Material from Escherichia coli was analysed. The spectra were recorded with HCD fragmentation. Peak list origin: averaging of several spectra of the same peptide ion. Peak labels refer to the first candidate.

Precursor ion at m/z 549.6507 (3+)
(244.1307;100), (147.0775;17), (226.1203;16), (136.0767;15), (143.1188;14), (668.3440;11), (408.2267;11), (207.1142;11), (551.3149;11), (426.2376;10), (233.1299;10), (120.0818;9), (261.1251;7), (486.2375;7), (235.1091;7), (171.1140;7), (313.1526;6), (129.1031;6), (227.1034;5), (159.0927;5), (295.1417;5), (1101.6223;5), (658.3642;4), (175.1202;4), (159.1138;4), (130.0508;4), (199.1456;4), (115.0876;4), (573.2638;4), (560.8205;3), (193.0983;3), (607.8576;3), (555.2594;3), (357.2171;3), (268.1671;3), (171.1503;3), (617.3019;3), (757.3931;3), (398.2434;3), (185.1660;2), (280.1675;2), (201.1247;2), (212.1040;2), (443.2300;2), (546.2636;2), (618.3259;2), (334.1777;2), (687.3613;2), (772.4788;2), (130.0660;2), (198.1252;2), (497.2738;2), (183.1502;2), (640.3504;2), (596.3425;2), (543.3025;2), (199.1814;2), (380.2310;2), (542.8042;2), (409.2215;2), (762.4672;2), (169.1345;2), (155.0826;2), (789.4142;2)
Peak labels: y_6 (762.4672); y_9 +PNQ (1101.6223); y_9(2+) (551.3149); y_10(2+) +L (607.8576); b_2 +AY (235.1091); b_3 +V (334.1777); y_1-H2O (129.1031); y_9-NH3(2+) (542.8042); a_2 (207.1142); immonium F (120.0818); immonium Y (136.0767); y_9-NH3(2+) iso1 (543.3025)
Proposed peptide: AYVVLPNQFQALRK
Reliability: 0.90
Not ruled out: nothing close
Formula: C77H123N21O19; Share of listed intensity explained: 18%; Bond coverage: 5 of 13; Stretches of unproven order: A1-Y2, P6-Q8, F9-K14